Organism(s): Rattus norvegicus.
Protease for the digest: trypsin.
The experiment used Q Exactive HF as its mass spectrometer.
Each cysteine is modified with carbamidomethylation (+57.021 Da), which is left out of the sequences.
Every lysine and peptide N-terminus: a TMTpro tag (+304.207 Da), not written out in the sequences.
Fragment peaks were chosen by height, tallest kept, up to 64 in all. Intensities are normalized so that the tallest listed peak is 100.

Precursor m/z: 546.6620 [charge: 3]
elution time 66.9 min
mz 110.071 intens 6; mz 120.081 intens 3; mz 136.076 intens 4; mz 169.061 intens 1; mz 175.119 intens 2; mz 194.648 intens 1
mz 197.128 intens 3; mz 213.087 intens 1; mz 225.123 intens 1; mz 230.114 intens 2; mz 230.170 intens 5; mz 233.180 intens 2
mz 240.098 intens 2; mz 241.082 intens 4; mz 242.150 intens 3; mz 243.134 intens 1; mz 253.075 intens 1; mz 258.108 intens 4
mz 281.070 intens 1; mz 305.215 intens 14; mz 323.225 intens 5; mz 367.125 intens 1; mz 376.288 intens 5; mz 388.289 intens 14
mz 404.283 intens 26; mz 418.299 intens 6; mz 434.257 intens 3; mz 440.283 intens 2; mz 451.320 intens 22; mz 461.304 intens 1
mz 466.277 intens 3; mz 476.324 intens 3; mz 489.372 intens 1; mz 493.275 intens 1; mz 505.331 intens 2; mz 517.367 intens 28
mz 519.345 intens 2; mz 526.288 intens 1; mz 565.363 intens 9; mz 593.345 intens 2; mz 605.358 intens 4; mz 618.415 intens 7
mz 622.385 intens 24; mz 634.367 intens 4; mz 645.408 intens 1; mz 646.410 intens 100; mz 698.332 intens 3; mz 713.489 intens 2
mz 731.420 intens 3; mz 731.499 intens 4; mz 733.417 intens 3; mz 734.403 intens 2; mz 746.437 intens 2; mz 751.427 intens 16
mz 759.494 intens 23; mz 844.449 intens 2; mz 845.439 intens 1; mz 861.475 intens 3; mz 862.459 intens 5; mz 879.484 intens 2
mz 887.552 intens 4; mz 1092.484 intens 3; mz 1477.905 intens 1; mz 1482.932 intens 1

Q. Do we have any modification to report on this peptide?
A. No modification to report.

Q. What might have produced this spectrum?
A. VIEIQEGNK
Conf.: 99%

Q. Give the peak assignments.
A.
b3: 646.410
b2: 517.367
b1: 404.283
y3: 622.385
b4: 759.494
y1: 451.320
y4: 751.427
tag ion: 305.215
y2: 565.363
a3: 618.415
a1: 376.288
y5-NH3: 862.459
b5: 887.552
a4: 731.499
int QE: 258.108
y3-NH3: 605.358
int IQ: 242.150
y4-H2O: 733.417
y5-H2O: 861.475
y4-NH3: 734.403
y5: 879.484
int QE-CO: 230.114
int QE-H2O: 240.098
a2: 489.372
int IE: 243.134
int IE-H2O: 225.123
Probably co-isolated: ISPSGPGGSGPAPGPGPASPAPPAPPPR (5+, m/z 547.10): y1 175.119, y4 466.277, b2 505.331, y6 634.367, y7 731.420, b5 746.437